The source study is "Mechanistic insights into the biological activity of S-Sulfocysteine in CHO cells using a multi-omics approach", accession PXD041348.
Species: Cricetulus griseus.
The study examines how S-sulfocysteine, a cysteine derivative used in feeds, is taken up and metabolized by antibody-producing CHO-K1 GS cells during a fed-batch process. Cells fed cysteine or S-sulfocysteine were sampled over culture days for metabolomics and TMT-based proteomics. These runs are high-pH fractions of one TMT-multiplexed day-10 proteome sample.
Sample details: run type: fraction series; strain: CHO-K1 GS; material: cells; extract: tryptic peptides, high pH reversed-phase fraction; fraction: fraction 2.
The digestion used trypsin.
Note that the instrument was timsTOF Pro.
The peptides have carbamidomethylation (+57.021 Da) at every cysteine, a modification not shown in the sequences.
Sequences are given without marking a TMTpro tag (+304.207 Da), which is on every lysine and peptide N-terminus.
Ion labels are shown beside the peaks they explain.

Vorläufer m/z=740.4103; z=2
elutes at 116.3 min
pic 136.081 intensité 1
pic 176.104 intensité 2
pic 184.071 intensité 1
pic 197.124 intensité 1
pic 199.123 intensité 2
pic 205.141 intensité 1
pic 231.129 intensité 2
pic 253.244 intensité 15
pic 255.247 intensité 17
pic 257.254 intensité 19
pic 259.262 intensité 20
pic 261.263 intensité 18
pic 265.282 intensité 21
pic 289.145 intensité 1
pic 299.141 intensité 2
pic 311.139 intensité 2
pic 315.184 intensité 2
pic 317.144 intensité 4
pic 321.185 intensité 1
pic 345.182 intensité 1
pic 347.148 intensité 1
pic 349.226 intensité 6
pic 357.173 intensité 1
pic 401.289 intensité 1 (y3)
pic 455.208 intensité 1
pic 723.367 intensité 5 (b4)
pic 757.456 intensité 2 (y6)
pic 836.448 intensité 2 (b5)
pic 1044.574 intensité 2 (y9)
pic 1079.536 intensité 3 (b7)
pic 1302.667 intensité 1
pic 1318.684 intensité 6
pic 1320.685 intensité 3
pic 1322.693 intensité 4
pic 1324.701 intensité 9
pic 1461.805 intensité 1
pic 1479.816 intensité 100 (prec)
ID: MSAEINEIIR
How sure: 90%
Alternative assignments: nothing close
Elemental formula: C57[13C]7H111N15[15N]2O20S | Theoretical neutral mass: 1478.8088 Da | Share of listed intensity explained: 41% | Order taken from the database: S2-E4, N6-E7, I8-R10